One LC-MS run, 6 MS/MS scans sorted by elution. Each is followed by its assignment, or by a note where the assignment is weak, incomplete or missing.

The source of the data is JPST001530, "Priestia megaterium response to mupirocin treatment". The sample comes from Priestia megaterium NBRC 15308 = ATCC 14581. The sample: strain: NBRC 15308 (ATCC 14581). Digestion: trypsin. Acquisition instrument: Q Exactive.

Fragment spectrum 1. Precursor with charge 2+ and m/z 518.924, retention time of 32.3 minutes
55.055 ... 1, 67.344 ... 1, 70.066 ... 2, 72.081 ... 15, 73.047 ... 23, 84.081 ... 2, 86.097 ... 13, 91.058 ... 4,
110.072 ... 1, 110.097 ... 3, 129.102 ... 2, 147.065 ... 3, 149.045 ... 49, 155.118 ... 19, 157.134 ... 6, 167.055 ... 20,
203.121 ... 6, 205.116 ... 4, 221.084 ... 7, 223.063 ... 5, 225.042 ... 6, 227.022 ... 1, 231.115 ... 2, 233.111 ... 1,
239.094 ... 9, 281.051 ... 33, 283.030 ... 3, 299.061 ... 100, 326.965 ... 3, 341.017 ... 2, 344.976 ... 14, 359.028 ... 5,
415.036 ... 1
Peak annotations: none made
Putative peptide: unknown
Precursor neutral mass: 1035.833 Da

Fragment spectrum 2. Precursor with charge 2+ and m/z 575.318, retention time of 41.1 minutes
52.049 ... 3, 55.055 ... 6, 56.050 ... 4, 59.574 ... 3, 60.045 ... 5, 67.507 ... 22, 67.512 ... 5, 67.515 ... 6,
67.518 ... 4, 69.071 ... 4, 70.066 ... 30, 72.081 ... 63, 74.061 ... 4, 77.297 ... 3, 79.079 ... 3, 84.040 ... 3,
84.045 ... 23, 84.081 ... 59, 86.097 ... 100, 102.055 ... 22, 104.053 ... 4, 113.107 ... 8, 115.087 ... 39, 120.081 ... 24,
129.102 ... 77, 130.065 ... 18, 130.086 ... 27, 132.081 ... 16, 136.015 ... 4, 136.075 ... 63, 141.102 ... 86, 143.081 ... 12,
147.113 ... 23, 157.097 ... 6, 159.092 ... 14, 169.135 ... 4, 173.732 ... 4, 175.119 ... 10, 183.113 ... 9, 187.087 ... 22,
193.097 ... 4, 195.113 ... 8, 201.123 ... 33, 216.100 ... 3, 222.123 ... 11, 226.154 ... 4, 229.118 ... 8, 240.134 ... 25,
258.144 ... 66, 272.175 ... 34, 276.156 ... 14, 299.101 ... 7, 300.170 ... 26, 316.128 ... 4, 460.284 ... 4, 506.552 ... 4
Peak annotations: none made
Putative peptide: no peptide assigned
Precursor neutral mass: 1148.621 Da

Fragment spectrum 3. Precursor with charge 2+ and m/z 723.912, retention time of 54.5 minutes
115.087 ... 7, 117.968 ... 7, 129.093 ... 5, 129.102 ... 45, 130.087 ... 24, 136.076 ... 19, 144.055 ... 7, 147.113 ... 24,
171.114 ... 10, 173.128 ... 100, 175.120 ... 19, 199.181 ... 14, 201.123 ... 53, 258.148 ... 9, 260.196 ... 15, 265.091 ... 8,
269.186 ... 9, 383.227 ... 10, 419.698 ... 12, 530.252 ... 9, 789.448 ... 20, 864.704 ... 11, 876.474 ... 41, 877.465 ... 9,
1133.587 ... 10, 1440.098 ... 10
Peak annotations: 147.11: y1 +K | 260.20: y2 +L | 789.45: y7 | 876.47: y8 +S | 201.12: b2 +SL | 129.10: y1-H2O | 130.09: y1-NH3 | 173.13: a2 | 171.11: int LG
Putative peptide: SLLGSISSAKNELK, 90%
Formula: C62H111N17O22 | Explained intensity: 65% | Precursor neutral mass: 1445.809 Da

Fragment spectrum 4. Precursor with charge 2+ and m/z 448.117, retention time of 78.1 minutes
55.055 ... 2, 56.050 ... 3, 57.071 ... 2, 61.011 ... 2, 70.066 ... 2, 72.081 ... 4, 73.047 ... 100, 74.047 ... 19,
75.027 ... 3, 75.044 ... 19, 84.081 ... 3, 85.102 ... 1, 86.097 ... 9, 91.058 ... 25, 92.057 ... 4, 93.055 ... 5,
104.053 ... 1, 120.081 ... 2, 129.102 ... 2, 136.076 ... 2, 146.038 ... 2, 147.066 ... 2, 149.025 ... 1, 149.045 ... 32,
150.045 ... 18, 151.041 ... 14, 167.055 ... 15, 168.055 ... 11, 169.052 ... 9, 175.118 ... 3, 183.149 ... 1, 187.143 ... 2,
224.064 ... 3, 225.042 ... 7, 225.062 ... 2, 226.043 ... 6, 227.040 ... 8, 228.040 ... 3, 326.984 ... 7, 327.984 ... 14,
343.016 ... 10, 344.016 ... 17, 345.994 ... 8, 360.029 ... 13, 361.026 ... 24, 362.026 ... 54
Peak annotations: none made
Putative peptide: not identified
Precursor neutral mass: 894.219 Da

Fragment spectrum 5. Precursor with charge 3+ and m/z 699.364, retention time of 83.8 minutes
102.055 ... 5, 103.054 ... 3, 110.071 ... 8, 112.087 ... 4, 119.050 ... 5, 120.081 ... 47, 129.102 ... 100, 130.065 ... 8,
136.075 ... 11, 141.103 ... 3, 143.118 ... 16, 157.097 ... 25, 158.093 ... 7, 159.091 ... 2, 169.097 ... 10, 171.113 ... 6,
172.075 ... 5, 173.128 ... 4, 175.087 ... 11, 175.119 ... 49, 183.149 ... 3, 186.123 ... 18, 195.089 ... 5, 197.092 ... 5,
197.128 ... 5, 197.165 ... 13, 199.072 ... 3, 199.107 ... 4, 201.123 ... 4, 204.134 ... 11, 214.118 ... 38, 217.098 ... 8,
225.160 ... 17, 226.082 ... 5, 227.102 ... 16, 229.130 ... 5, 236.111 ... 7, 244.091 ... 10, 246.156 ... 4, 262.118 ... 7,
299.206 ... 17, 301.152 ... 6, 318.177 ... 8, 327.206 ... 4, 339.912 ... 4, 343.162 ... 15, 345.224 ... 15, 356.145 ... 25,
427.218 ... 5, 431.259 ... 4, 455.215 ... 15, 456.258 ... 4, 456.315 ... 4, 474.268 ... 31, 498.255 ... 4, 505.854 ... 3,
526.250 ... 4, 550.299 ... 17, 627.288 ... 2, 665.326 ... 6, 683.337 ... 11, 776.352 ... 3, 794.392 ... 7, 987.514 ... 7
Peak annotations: 204.13: y2 +GK | 318.18: y3 +N | 431.26: y4 +L | 987.51: y9 | 157.10: b2 +GV | 214.12: b3 +G | 327.21: b4 +L | 301.15: y3-NH3 | 129.10: a2 | 186.12: a3 | 299.21: a4 | 343.16: int VNE | 102.06: imm. E | 110.07: imm. H | 120.08: imm. F
Putative peptide: GVGLVNEVFGHGELEQLNGK, 90%
Formula: C92H146N26O30 | Explained intensity: 42% | Precursor neutral mass: 2095.070 Da

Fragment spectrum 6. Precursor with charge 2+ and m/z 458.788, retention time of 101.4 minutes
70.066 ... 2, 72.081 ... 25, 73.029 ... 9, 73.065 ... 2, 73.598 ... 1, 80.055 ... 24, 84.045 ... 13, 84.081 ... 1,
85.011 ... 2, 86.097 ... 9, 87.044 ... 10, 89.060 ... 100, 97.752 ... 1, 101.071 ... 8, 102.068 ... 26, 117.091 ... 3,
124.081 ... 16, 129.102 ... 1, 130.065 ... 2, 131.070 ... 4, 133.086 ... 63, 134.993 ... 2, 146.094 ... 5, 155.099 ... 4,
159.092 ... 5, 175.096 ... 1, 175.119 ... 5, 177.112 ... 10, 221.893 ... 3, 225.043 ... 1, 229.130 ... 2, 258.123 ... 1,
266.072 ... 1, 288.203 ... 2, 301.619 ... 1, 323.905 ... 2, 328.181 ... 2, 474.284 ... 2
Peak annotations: none made
Putative peptide: unidentified
Precursor neutral mass: 915.561 Da